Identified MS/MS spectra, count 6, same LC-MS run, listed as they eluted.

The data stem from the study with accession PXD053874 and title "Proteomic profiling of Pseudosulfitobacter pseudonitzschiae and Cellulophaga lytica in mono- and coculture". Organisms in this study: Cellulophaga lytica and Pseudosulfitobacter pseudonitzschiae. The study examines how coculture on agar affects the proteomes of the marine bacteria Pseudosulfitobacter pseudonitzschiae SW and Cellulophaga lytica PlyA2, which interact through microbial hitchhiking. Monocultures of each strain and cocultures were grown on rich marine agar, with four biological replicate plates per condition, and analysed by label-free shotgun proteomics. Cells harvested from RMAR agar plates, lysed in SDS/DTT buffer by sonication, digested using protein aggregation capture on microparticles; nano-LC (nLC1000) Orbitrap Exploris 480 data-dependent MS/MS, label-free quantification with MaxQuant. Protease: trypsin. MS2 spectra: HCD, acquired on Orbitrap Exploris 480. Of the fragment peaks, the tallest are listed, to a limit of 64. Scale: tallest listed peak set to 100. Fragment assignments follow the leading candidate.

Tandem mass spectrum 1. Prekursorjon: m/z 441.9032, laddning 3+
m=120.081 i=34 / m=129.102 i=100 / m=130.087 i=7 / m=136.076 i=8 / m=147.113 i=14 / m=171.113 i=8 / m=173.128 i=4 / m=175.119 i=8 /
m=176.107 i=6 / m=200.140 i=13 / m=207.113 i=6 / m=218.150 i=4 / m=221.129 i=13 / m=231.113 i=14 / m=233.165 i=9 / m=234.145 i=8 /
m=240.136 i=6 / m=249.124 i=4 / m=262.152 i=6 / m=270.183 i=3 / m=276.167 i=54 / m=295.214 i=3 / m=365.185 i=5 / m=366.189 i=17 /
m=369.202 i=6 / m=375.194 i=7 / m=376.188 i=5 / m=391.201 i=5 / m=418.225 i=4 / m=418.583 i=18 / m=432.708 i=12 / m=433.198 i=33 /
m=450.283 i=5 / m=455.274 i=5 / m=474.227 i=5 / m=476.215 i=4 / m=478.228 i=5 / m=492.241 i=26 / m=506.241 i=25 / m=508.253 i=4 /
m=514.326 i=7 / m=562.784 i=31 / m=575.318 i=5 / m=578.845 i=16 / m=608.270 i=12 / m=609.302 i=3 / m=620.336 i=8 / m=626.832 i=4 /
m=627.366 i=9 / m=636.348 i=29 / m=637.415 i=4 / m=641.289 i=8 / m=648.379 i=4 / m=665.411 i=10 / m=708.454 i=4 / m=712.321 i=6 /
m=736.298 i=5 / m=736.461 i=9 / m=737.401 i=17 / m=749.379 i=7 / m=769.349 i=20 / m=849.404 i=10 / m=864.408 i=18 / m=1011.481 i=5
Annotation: [(175.12, "y1 +R"), (276.17, "y2 +T"), (492.24, "y4 +TD"), (620.34, "y5 +K"), (749.38, "y6 +E"), (375.19, "y6^2"), (864.41, "y7 +D"), (432.71, "y7^2"), (1011.48, "y8 +F"), (506.24, "y8^2"), (562.78, "y9^2 +L"), (626.83, "y10^2 +K"), (418.23, "y10^3"), (200.14, "b2 +AK"), (575.32, "b5 +LFD"), (474.23, "y4-H2O"), (366.19, "y6-H2O^2"), (295.21, "b3-H2O"), (376.19, "internal LFD"), (120.08, "imm(F)")]
Candidate peptides:
1) AKLFDEKTDTR: near certain, 99%

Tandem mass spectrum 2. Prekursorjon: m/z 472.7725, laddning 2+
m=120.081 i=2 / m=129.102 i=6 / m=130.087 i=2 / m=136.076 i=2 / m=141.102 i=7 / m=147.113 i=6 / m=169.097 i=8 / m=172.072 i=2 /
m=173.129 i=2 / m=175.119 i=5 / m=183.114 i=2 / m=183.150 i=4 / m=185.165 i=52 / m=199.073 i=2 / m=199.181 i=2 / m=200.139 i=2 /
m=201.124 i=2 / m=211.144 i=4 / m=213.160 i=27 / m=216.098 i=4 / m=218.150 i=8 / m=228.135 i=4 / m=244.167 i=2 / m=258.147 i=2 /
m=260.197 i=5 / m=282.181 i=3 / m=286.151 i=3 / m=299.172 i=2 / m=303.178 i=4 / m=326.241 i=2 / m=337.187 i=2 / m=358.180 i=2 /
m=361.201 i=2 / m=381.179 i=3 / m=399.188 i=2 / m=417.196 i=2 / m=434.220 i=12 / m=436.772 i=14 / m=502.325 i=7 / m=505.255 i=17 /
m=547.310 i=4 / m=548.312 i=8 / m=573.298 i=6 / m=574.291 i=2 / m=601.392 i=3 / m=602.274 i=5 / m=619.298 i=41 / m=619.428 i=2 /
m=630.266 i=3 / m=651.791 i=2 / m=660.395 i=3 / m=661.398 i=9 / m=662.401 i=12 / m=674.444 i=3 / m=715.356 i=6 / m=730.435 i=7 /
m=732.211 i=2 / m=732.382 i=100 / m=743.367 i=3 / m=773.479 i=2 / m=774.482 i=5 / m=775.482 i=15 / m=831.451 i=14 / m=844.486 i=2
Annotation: [(175.12, "y1 +R"), (303.18, "y2 +Q"), (434.22, "y3 +M"), (505.26, "y4 +A"), (619.30, "y5 +N"), (732.38, "y6 +L"), (831.45, "y7 +V"), (213.16, "b2 +LV"), (326.24, "b3 +L"), (286.15, "y2-NH3"), (417.20, "y3-NH3"), (602.27, "y5-NH3"), (715.36, "y6-NH3"), (358.18, "y6-NH3^2"), (185.17, "a2"), (200.14, "internal LN-CO"), (228.14, "internal LN"), (299.17, "internal LNA")]
Candidate peptides:
1) LVLNAMQR: near certain, 99%
Apparently also in the isolation window: APLIITDAK (2+), giving y1 147.11, b2 169.10, y2 218.15, b3 282.18, y5 547.31, y6 660.40, y7 773.48

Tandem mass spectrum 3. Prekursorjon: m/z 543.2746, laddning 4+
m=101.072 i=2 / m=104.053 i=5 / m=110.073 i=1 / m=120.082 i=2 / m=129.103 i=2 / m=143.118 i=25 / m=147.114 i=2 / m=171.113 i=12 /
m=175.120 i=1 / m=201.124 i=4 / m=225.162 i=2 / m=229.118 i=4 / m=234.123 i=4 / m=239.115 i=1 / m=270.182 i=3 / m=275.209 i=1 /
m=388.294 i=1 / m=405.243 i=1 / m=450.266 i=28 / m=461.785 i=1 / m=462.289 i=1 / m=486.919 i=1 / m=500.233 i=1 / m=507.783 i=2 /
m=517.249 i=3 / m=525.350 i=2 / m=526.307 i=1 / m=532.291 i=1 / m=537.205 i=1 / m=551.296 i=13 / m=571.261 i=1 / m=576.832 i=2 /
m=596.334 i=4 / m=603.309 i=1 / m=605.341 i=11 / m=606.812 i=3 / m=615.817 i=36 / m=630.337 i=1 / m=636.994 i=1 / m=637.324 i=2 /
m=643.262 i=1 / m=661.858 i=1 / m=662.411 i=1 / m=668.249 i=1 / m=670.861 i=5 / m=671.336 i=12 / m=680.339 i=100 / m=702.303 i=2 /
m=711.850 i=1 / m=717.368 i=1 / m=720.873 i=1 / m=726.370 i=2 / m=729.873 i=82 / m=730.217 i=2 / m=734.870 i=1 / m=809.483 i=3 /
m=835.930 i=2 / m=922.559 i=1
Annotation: [(147.11, "y1 +K"), (275.21, "y2 +K"), (388.29, "y3 +L"), (525.35, "y4 +H"), (662.41, "y5 +H"), (809.48, "y6 +F"), (405.24, "y6^2"), (922.56, "y7 +I"), (461.79, "y7^2"), (526.31, "y8^2 +E"), (576.83, "y9^2 +T"), (605.34, "y10^2 +G"), (670.86, "y11^2 +M"), (835.93, "y14^2 +AMQ"), (603.31, "y15^3 +H"), (636.99, "y16^3 +T"), (500.23, "b4"), (571.26, "b5 +A"), (702.30, "b6 +M"), (129.10, "y1-H2O"), (596.33, "y10-H2O^2"), (661.86, "y11-H2O^2"), (726.37, "y12-NH3^2"), (234.12, "a2"), (101.07, "imm(Q)"), (104.05, "imm(M)"), (110.07, "imm(H)"), (120.08, "imm(F)"), (462.29, "y7^2 iso1"), (637.32, "y16^3 iso1")]
Candidate peptides:
1) NFTHAMQMGTEIFHHLKK: very likely, 90%

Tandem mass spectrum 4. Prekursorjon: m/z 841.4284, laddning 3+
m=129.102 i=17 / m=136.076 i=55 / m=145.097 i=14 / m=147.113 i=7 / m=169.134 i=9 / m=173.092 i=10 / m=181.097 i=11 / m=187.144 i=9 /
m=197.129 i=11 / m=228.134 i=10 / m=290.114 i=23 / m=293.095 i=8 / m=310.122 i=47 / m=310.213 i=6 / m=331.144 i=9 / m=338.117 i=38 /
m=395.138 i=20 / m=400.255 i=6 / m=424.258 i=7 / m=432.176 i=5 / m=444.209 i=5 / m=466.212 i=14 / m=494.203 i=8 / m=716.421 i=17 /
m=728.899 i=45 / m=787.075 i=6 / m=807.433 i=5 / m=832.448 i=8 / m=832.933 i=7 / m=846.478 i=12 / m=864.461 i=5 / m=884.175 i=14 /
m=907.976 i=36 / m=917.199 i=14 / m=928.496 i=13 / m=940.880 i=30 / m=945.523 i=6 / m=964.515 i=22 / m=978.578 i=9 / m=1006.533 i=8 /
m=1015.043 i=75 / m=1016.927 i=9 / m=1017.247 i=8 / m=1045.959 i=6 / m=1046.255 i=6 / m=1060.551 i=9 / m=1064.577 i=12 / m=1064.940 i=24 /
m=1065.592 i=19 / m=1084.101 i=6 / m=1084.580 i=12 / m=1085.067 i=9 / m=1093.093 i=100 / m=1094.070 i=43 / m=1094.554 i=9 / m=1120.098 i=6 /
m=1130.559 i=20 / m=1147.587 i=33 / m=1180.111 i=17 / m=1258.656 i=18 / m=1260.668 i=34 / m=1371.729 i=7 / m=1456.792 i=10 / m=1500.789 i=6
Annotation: [(716.42, "y5"), (928.50, "y7 +PD"), (1130.56, "y9 +DS"), (1258.66, "y10 +K"), (1371.73, "y11 +I"), (1500.79, "y12 +E"), (807.43, "y13^2 +L"), (864.46, "y14^2 +N"), (907.98, "y15^2 +S"), (964.52, "y16^2 +I"), (1015.04, "y17^2 +T"), (1064.58, "y18^2 +V"), (1093.09, "y19^2 +G"), (1180.11, "y20^2 +C[+71.0371]"), (787.08, "y20^3"), (338.12, "b2 +YC[+71.0371]"), (395.14, "b3 +G"), (494.20, "b4 +V"), (1006.53, "y17-NH3^2"), (1084.58, "y19-NH3^2"), (310.12, "a2"), (466.21, "a4"), (228.13, "internal NL"), (331.14, "internal C[+71.0371]GV"), (444.21, "internal SNLE"), (136.08, "imm(Y)")]
Candidate peptides:
1) YC[+71.0371]GVTISNLEIKDSPDWLKNR: very likely, 90%

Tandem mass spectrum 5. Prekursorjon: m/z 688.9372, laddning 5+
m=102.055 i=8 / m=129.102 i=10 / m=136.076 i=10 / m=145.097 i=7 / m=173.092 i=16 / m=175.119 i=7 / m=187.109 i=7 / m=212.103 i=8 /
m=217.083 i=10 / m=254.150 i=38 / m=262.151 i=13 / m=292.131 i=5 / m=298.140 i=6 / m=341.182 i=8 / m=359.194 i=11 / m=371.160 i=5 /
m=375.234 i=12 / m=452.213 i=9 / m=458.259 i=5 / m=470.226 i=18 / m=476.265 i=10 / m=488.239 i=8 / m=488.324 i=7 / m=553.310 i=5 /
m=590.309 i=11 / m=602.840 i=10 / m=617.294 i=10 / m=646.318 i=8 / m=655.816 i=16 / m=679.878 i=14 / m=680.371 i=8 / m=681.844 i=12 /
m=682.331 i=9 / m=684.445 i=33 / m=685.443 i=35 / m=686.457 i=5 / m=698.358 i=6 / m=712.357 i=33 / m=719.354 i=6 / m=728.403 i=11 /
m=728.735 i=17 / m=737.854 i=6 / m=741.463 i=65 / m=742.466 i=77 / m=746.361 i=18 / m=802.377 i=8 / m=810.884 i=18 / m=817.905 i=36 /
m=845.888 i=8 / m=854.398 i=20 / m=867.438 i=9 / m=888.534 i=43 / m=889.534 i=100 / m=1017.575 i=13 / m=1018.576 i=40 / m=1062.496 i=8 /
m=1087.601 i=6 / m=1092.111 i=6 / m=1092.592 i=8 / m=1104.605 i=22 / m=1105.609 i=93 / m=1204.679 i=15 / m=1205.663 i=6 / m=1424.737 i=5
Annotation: [(175.12, "y1 +R"), (476.27, "y4 +GMI"), (590.31, "y5 +N"), (719.35, "y6 +E"), (1062.50, "y9 +DLD"), (646.32, "y11^2 +TK"), (681.84, "y12^2 +A"), (746.36, "y13^2 +E"), (810.88, "y14^2 +E"), (854.40, "y15^2 +S"), (217.08, "b2 +DT"), (173.09, "b3^2 +K"), (458.26, "b4 +L"), (655.82, "b12^2"), (712.36, "b13^2 +I"), (817.91, "b15^2 +PN"), (867.44, "b16^2 +V"), (737.85, "y13-NH3^2"), (845.89, "y15-NH3^2"), (102.06, "imm(E)")]
Candidate peptides:
1) DTKLGAEELTHDIPNVSEEATKDLDENGMIR: near certain, 99%
Apparently also in the isolation window: ATVSEFGPVLLSR (2+), giving y2 262.15, b4 359.19, y3 375.23, b5 488.24, y6 684.45, y7 741.46, y8 888.53, y9 1017.58, y10 1104.61

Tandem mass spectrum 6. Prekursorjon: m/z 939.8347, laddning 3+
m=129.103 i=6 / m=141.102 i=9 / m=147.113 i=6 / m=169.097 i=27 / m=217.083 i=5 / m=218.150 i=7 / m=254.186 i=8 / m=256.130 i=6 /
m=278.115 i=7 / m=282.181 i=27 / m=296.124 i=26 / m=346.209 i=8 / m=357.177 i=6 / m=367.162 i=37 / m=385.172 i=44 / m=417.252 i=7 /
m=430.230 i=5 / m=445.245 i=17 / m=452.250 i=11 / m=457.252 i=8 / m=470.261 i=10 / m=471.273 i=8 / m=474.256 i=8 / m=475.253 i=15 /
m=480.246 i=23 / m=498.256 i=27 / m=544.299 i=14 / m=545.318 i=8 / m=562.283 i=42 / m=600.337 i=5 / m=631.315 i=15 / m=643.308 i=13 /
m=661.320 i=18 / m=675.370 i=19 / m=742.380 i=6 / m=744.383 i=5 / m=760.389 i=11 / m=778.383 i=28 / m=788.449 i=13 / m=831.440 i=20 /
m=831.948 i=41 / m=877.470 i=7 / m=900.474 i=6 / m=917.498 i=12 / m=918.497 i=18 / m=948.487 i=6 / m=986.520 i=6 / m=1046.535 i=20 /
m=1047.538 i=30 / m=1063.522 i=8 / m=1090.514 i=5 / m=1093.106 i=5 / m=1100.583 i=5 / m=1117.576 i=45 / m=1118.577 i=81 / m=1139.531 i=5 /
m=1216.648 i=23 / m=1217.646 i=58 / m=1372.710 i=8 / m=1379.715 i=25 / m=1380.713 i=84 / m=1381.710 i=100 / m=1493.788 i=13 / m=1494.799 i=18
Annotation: [(457.25, "y4"), (631.32, "y6 +SS"), (778.38, "y7 +F"), (948.49, "y9 +AV"), (1063.52, "y10 +D"), (1372.71, "y13 +PVI"), (986.52, "y19^2"), (1380.71, "y26^2"), (760.39, "y7-H2O"), (430.23, "y8-H2O^2"), (742.38, "y14-H2O^2")]
Candidate peptides:
1) GINDAYLVASALKEPVIDAVFSSPANR: very likely, 90%
Apparently also in the isolation window: ESPAIYVAEELLSEQAK (2+), giving y1 147.11, b2 217.08, y2 218.15, y3 346.21, b4 385.17, y4 475.25, b5 498.26, y5 562.28, b6 661.32, y6 675.37, y7 788.45, y9 1046.54, y10 1117.58